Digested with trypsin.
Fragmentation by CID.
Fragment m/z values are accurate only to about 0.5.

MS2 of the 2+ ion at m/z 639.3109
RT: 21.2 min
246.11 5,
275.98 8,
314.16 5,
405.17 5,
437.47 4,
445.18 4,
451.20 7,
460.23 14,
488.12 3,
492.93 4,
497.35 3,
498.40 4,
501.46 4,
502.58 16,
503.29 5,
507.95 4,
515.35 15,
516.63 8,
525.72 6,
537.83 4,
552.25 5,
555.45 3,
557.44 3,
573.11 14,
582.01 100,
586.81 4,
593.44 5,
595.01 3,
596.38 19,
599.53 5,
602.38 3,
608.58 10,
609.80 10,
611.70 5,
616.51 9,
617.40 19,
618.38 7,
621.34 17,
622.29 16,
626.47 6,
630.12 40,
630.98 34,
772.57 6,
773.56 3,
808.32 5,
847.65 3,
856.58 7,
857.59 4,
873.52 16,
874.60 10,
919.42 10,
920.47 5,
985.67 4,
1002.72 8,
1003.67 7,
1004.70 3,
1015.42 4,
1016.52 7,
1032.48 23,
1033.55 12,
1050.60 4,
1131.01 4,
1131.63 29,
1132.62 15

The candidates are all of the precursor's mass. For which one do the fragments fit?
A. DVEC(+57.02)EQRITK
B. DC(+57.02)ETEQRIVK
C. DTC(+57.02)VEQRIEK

Best fit: B

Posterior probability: 99%
Labelled peaks: 246.11 is y2; 275.98 is b2; 405.17 is b3; 460.23 is b7++; 488.12 is b4-H2O; 497.35 is y4-H2O; 498.40 is y4-NH3; 515.35 is y4; 582.01 is y9++; 626.47 is y5-NH3; 630.12 is p-H2O++; 772.57 is y6; 773.56 is y6 M+1; 856.58 is y7-NH3; 857.59 is y7-NH3 M+1; 873.52 is y7; 874.60 is y7 M+1; 919.42 is b7; 920.47 is b7 M+1; 1002.72 is y8; 1015.42 is b8-NH3; 1032.48 is b8; 1033.55 is b8 M+1; 1131.63 is b9; 1132.62 is b9 M+1